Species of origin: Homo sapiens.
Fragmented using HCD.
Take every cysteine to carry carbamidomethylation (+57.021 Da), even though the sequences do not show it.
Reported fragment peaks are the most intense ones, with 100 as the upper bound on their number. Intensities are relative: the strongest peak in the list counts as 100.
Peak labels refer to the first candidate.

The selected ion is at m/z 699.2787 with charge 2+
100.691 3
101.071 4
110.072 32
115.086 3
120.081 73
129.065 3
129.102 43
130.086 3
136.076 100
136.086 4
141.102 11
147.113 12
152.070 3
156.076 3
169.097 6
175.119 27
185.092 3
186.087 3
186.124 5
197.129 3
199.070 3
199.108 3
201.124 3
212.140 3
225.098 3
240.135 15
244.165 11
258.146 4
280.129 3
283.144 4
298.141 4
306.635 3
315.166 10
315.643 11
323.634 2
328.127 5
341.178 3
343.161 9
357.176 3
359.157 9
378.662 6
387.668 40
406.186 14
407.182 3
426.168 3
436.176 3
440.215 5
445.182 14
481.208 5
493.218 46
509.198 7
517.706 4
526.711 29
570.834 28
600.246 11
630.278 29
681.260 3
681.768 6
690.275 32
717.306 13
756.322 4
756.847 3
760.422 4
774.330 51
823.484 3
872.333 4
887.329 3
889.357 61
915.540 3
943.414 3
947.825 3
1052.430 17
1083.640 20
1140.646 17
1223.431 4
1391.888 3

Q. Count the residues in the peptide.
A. Peptide length = 12 residues.

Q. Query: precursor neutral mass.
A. Mass (neutral) 1396.543 Da, computed as (m/z − 1.00728) × 2.

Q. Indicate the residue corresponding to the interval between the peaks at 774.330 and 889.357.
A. Gap of 115.027 observed, consistent with residue mass 115.027 for aspartate (D).

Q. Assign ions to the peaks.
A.
  101.071 immonium Q
  110.072 immonium H
  120.081 immonium F
  136.076 immonium Y
  175.119 y1
  199.070 b2
  225.098 internal-SH
  328.127 b3-H2O
  359.157 y6++
  378.662 y7-H2O++
  387.668 y7++
  406.186 y3
  426.168 internal-FYD
  436.176 y8-H2O++
  445.182 y8++
  481.208 a4
  493.218 y4
  509.198 b4
  517.706 y9-H2O++
  526.711 y9++
  600.246 y10++
  630.278 y5
  681.260 b6
  690.275 parent-H2O++
  717.306 y6
  756.322 y7-H2O
  774.330 y7
  872.333 y8-NH3
  887.329 b8-H2O
  889.357 y8
  1052.430 y9
  1223.431 b11

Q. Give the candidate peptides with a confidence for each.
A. [-17.0265]-QSFYDGSHSCAR, 99%

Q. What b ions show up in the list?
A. b2, b4, b6 and b11.